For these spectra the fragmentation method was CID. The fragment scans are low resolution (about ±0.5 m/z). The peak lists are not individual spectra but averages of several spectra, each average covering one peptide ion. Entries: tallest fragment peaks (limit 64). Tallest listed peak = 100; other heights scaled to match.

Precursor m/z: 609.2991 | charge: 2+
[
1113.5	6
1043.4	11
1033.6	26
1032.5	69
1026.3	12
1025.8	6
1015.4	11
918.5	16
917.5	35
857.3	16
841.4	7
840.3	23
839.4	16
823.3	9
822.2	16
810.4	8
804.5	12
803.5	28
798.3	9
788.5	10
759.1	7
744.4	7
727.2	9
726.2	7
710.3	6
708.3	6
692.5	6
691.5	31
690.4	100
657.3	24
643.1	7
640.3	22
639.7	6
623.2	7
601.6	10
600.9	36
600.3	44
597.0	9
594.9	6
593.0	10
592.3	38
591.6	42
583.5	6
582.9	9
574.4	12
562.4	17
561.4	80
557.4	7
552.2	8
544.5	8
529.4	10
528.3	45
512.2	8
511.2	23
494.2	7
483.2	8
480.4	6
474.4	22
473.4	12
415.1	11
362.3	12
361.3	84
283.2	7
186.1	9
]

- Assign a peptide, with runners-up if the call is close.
  1. NADNLESIWR (firm)

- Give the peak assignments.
  y2	361.3
y3	474.4
y4	561.4
y5	690.4
y6	803.5
y7	917.5
y8	1032.5
b2	186.1
b4	415.1
b5	528.3
b6	657.3
b7	744.4
b8	857.3
b9	1043.4
b3-H2O	283.2
b5-NH3	511.2
b6-NH3	640.3
b8-H2O	839.4
prec-H2O++	600.3
y2 M+1	362.3
b5-NH3 M+1	512.2
b5 M+1	529.4
y4 M+1	562.4
y5 M+1	691.5
y6 M+1	804.5
y7 M+1	918.5
y8 M+1	1033.6

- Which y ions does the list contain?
  y2, y3, y4, y5, y6, y7 and y8.

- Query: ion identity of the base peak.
  What appears at m/z 690.4 is y5, namely the last 5 residues (ESIWR), charge 1+.